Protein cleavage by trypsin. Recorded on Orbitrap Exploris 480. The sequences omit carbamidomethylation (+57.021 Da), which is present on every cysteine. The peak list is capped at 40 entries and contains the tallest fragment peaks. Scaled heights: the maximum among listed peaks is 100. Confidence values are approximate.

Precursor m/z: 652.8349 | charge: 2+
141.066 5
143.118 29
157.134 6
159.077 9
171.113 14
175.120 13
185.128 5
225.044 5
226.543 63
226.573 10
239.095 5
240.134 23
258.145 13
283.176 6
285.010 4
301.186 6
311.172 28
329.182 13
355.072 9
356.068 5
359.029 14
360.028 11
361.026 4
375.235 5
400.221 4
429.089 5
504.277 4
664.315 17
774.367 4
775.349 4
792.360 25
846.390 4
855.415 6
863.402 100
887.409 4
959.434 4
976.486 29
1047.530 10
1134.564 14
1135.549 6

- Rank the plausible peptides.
  1) GLSAIAQCESLR | 0.99

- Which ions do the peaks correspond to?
  141.066 is SA-H2O internal | 143.118 is a2 | 157.134 is AI-CO internal | 159.077 is SA internal | 171.113 is b2 | 175.120 is y1 | 185.128 is AI internal | 240.134 is b3-H2O | 258.145 is b3 | 301.186 is a4 | 311.172 is b4-H2O | 329.182 is b4 | 375.235 is y3 | 504.277 is y4 | 664.315 is y5 | 774.367 is y6-H2O | 775.349 is y6-NH3 | 792.360 is y6 | 846.390 is y7-NH3 | 863.402 is y7 | 976.486 is y8 | 1047.530 is y9 | 1134.564 is y10

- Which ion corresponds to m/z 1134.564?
  It is y10 at m/z 1134.564: the last 10 residues (SAIAQCESLR), charge 1+.

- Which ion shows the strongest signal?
  m/z 863.402: y7, the last 7 residues (AQCESLR), charge 1+.